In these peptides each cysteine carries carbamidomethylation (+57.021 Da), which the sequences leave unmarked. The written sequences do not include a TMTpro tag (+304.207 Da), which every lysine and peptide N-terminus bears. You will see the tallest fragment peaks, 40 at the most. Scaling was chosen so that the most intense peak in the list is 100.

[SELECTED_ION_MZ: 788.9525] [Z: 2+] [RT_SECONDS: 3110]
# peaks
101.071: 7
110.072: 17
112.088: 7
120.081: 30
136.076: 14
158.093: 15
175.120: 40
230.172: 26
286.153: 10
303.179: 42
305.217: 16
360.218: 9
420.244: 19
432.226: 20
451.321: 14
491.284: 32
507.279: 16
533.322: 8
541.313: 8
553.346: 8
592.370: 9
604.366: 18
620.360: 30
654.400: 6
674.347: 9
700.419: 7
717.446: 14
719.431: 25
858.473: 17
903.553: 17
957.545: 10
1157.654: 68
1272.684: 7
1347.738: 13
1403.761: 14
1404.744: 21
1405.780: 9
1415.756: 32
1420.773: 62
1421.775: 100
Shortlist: {"DSLVALLEEQR": "confident, 99%"}
Formula: C62[13C]7H118N16[15N]2O23; Mass error: +7.1 ppm; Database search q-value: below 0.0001; Observed mass: 1575.890 Da; Order taken from the database: A5-L6, L7-E8
Explained peaks:
  101.071 imm Q
  112.088 imm R-NH3
  158.093 y1-NH3
  175.120 y1
  286.153 y2-NH3
  303.179 y2
  305.217 cleaved tag
  420.244 b1
  432.226 y3
  507.279 b2
  592.370 a3
  620.360 b3
  674.347 y5
  719.431 b4
  858.473 y7
  903.553 b6
  957.545 y8
  1157.654 y10

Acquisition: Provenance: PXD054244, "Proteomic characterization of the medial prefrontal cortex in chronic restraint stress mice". Derived from Mus musculus. Recorded for this sample: material: medial prefrontal cortex. Peptides were generated by digestion with trypsin. What were the spectra measured on? Orbitrap Fusion Lumos.